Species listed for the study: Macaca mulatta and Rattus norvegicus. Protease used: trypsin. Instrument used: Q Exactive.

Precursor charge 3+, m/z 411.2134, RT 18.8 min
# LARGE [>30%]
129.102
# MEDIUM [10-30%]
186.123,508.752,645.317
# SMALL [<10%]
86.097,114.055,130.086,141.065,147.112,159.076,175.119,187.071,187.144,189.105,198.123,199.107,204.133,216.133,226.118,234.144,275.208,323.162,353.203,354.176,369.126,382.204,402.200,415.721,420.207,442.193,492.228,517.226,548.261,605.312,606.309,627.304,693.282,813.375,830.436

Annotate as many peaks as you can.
{"147.112": "y1", "204.133": "y2", "420.207": "y4", "548.261": "y5", "645.317": "y6", "323.162": "y6^2", "830.436": "y8", "415.721": "y8^2", "508.752": "y10^2", "382.204": "y11^3", "216.133": "b2", "402.200": "b4", "129.102": "y1-H2O", "130.086": "y1-NH3", "186.123": "y2-H2O", "627.304": "y6-H2O", "198.123": "b2-H2O", "199.107": "b2-NH3", "442.193": "b5-NH3"}

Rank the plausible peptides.
SKGEGKPQSEGK
Confidence: 99%